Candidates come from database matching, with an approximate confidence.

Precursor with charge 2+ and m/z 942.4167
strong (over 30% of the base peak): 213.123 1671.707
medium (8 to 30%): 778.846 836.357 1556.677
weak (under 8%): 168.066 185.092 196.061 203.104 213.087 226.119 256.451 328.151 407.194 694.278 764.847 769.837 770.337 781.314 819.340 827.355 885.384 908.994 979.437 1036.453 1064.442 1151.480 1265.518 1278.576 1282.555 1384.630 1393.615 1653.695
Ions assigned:
* 213.123 = y2 +PP
* 328.151 = y3 +D
* 694.278 = b6
* 781.314 = b7 +S
* 1064.442 = b9 +PW
* 1151.480 = b10 +S
* 1265.518 = b11 +N
* 1393.615 = b12 +K
* 1556.677 = b13 +Y
* 778.846 = b13^2+
* 1671.707 = b14 +D
* 836.357 = b14^2+
* 769.837 = b13-H2O^2+
* 770.337 = b13-NH3^2+
* 1653.695 = b14-H2O
* 827.355 = b14-H2O^2+
* 1036.453 = a9
* 185.092 = int(SP)
* 213.087 = int(DP)
* 407.194 = int(KYD)
Assignment: DGDSYRSPWSNKYDPP
Conf.: confident, 99%
Elemental formula: C83H114N22O29
Precursor error: +3.5 ppm
Bond coverage: 8 of 15
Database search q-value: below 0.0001
Protein: F-actin-capping protein subunit beta (Capzb, P47757)
Protein's organism: Mus musculus
Observed mass: 1882.819 Da
Residues whose order the peaks leave open: D1-R6, P8-W9

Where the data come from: The peptides went into the measurement without being digested by a protease. MS instrument: Q Exactive.